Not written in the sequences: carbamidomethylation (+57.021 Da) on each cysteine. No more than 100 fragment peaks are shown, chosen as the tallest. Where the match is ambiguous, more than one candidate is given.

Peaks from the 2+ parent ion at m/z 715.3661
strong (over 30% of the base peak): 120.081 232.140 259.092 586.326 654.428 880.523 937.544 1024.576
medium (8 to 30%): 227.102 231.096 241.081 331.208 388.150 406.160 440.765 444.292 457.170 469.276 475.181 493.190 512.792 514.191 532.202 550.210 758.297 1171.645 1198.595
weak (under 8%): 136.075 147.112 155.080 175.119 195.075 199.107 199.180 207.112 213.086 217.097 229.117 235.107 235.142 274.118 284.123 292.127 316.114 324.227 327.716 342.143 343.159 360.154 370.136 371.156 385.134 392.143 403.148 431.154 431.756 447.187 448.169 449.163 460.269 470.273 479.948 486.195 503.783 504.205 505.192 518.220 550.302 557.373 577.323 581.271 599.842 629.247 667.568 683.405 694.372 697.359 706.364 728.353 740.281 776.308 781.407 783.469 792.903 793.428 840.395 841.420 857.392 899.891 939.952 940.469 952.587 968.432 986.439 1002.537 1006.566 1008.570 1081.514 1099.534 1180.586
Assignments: imm F 120.08; int. GP 155.08; y(1) 175.12; int. PE-CO 199.11; int. FS-CO 207.11; int. FS-H2O 217.10; int. PE 227.10; a(2) 231.10; y(2) 232.14; int. FS 235.11; b(2)-H2O 241.08; b(2) 259.09; int. FSG-H2O 274.12; int. GPE 284.12; int. FSG 292.13; int. PIL 324.23; y(6)^2 327.72; y(3) 331.21; int. SGPE 371.16; b(3)-H2O 388.15; b(3) 406.16; y(8)-H2O^2 431.76; y(8)^2 440.77; y(4) 444.29; y(9)-H2O^2 460.27; y(9)^2 469.28; b(4)-H2O 475.18; b(4) 493.19; y(10)-H2O^2 503.78; y(10)^2 512.79; b(5)-H2O 532.20; b(5) 550.21; y(5) 557.37; y(11)-H2O^2 577.32; y(11)^2 586.33; y(6) 654.43; precursor-H2O^2 706.36; b(7)-H2O 758.30; b(7) 776.31; y(7) 783.47; y(8) 880.52; y(9) 937.54; b(9)-H2O 968.43; b(9) 986.44; y(10)-H2O 1006.57; y(10) 1024.58; b(10)-H2O 1081.51; b(10) 1099.53; y(11) 1171.65; b(11)-H2O 1180.59; b(11) 1198.60
Sequence: EEFSGPEPILVGR
Estimated confidence: confident
Competing matches: none in contention
Modified residues: none
Formula: C64H100N16O21
Theoretical neutral mass: 1428.7249 Da
Precursor error: -5.1 ppm
Bonds covered: 11 of 12
Observed mass: 1428.718 Da

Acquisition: The biological source of the sample is Homo sapiens. Fragmentation was carried out by HCD.